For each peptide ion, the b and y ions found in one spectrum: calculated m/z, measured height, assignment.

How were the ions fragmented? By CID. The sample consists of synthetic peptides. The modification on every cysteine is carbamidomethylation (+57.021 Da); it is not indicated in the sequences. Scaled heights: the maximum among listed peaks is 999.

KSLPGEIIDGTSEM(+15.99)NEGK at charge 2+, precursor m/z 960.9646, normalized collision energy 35
mz:329.218 int:69 <b3>, mz:333.177 int:34 <y3>, mz:426.271 int:57 <b4>, mz:447.220 int:172 <y4>
mz:483.293 int:46 <b5>, mz:542.217 int:34 <y10++>, mz:556.303 int:57 <b11++>, mz:594.255 int:299 <y5>
mz:598.759 int:34 <y11++>, mz:599.819 int:23 <b12++>, mz:612.335 int:207 <b6>, mz:655.301 int:57 <y12++>
mz:664.341 int:92 <b13++>, mz:719.822 int:23 <y13++>, mz:723.298 int:92 <y6>, mz:725.419 int:310 <b7>
mz:737.858 int:34 <b14++>, mz:748.333 int:34 <y14++>, mz:794.880 int:34 <b15++>, mz:796.859 int:781 <y15++>
mz:810.330 int:539 <y7>, mz:838.503 int:448 <b8>, mz:853.401 int:758 <y16++>, mz:859.401 int:103 <b16++>
mz:887.912 int:195 <b17++>, mz:896.917 int:539 <y17++>, mz:911.378 int:218 <y8>, mz:953.530 int:999 <b9>
mz:968.399 int:723 <y9>, mz:1010.552 int:34 <b10>, mz:1083.426 int:838 <y10>, mz:1111.599 int:218 <b11>
mz:1196.510 int:620 <y11>, mz:1198.631 int:138 <b12>, mz:1309.594 int:276 <y12>, mz:1327.674 int:207 <b13>
mz:1438.637 int:57 <y13>, mz:1474.709 int:57 <b14>, mz:1495.658 int:46 <y14>, mz:1588.752 int:57 <b15>
mz:1592.711 int:827 <y15>, mz:1705.795 int:23 <y16>, mz:1717.795 int:161 <b16>, mz:1774.816 int:11 <b17>
mz:1792.827 int:115 <y17>

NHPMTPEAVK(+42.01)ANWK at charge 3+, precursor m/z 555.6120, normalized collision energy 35
mz:167.100 int:50 <y2++>, mz:240.605 int:20 <b4++>, mz:252.109 int:70 <b2>, mz:259.640 int:160 <y4++>
mz:333.192 int:170 <y2>, mz:339.655 int:30 <b6++>, mz:344.692 int:180 <y5++>, mz:394.227 int:300 <y6++>
mz:404.176 int:130 <b7++>, mz:429.745 int:260 <y7++>, mz:439.695 int:509 <b8++>, mz:447.235 int:370 <y3>
mz:480.202 int:140 <b4>, mz:489.229 int:539 <b9++>, mz:494.267 int:10 <y8++>, mz:518.272 int:779 <y4>
mz:542.793 int:579 <y9++>, mz:574.282 int:999 <b10++>, mz:581.250 int:220 <b5>, mz:593.317 int:40 <y10++>
mz:609.800 int:569 <b11++>, mz:658.837 int:50 <y11++>, mz:666.822 int:340 <b12++>, mz:678.303 int:10 <b6>
mz:688.378 int:739 <y5>, mz:707.363 int:70 <y12++>, mz:759.862 int:569 <b13++>, mz:775.893 int:30 <y13++>
mz:787.446 int:250 <y6>, mz:807.345 int:220 <b7>, mz:858.483 int:140 <y7>, mz:878.383 int:350 <b8>
mz:977.451 int:100 <b9>, mz:987.526 int:10 <y8>

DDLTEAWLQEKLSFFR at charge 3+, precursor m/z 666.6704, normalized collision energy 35
mz:231.061 int:30 <b2>, mz:322.187 int:10 <y2>, mz:344.145 int:70 <b3>, mz:399.237 int:30 <y6++>
mz:445.193 int:100 <b4>, mz:463.758 int:40 <y7++>, mz:469.256 int:90 <y3>, mz:527.788 int:150 <y8++>
mz:556.288 int:230 <y4>, mz:574.235 int:50 <b5>, mz:584.330 int:350 <y9++>, mz:645.273 int:100 <b6>
mz:677.369 int:270 <y10++>, mz:712.888 int:470 <y11++>, mz:721.862 int:70 <b12++>, mz:765.378 int:120 <b13++>
mz:777.409 int:729 <y12++>, mz:827.933 int:999 <y13++>, mz:831.352 int:70 <b7>, mz:884.475 int:340 <y14++>
mz:912.446 int:20 <b15++>, mz:926.509 int:30 <y7>, mz:944.436 int:40 <b8>, mz:1072.495 int:10 <b9>
mz:1201.537 int:10 <b10>